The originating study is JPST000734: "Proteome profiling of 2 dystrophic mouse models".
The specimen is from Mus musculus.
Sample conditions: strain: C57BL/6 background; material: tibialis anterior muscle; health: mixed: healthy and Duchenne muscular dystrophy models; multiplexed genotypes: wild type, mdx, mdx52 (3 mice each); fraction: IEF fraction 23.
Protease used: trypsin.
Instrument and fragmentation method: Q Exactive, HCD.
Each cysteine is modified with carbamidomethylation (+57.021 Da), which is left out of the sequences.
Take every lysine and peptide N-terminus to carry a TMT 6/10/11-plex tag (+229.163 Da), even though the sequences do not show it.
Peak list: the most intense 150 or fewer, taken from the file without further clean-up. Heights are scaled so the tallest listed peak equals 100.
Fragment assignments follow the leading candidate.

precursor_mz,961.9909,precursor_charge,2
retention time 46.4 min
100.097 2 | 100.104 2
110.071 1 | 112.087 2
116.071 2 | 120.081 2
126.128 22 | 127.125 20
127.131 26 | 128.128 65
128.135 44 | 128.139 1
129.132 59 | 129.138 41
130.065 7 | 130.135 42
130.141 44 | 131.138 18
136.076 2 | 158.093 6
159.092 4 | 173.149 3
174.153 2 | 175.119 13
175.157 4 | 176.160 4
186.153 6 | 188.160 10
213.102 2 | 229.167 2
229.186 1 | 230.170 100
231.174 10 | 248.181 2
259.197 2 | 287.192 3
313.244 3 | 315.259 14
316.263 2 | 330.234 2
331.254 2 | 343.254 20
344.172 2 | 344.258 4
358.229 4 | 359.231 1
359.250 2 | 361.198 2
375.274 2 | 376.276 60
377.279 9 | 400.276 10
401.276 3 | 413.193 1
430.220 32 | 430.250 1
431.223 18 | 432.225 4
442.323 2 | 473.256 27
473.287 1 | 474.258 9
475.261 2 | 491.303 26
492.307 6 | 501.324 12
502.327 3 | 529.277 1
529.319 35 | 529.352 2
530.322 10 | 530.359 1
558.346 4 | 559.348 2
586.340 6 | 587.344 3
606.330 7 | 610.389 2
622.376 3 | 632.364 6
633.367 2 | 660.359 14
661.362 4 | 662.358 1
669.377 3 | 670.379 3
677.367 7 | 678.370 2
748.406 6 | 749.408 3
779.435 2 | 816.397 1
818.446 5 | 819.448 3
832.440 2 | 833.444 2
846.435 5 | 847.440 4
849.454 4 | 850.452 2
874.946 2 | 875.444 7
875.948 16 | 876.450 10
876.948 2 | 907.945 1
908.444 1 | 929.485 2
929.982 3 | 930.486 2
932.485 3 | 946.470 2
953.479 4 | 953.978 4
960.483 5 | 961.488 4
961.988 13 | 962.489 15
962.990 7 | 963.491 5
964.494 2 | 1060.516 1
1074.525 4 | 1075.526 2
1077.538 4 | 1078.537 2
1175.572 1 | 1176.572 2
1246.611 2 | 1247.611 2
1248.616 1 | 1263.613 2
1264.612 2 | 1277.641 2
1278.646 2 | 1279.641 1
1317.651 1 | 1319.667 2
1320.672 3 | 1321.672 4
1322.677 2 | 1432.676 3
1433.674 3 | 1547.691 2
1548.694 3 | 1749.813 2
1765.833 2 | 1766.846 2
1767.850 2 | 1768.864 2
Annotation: y1 +K = 376.276, y2 +D = 491.303, y3 +D = 606.330, y4 +A = 677.367, y5 +A = 748.406, y6 +T = 849.454, y8 +NN = 1077.538, y9 +W = 1263.613, b1 +L = 343.254, b2 +G = 400.276, b3 +E = 529.319, b4 +M = 660.359, b5 +W = 846.435, b7 +NN = 1074.525, b8 +T = 1175.572, b9 +A = 1246.611, b10 +A = 1317.651, b11 +D = 1432.676, b12 +D = 1547.691, y1-17 = 359.250, y2-18 = 473.287, y7-17 = 946.470, y8-17 = 1060.516, a1 = 315.259, a3 = 501.324, a4 = 632.364, a5 = 818.446, precursor-17(2+) = 953.479, precursor(2+) = 961.988, imm. W = 159.092, cleaved tag = 230.170, tag reporter = 126.128, tag reporter = 127.125, tag reporter = 127.131, tag reporter = 128.128, tag reporter = 128.135, tag reporter = 128.139, tag reporter = 129.132, tag reporter = 129.138, tag reporter = 130.135, tag reporter = 130.141, tag reporter = 131.138, cleaved tag M+1 = 231.174, a1 M+1 = 316.263, b1 M+1 = 344.258, y1 M+1 = 377.279, b2 M+1 = 401.276, y2 M+1 = 492.307, a3 M+1 = 502.327, b3 M+1 = 530.322, a4 M+1 = 633.367, b4 M+1 = 661.362, y4 M+1 = 678.370, y5 M+1 = 749.408, a5 M+1 = 819.448, b5 M+1 = 847.440, y6 M+1 = 850.452, precursor-17(2+) M+1 = 953.978, precursor(2+) M+1 = 962.489, precursor(2+) M+2 = 962.990, precursor(2+) M+3 = 963.491, b7 M+1 = 1075.526, y8 M+1 = 1078.537, b9 M+1 = 1247.611, b9 M+2 = 1248.616, y9 M+1 = 1264.612, b11 M+1 = 1433.674, b12 M+1 = 1548.694
Proposed sequence: LGEMWNNTAADDK
Confidence: very high, 99%
Next best: none
Formula: C77[13C]8H133N19[15N]2O27S
Mass error: +3.3 ppm
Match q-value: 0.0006
Measured neutral mass: 1921.967 Da
Residues the ladder does not order: none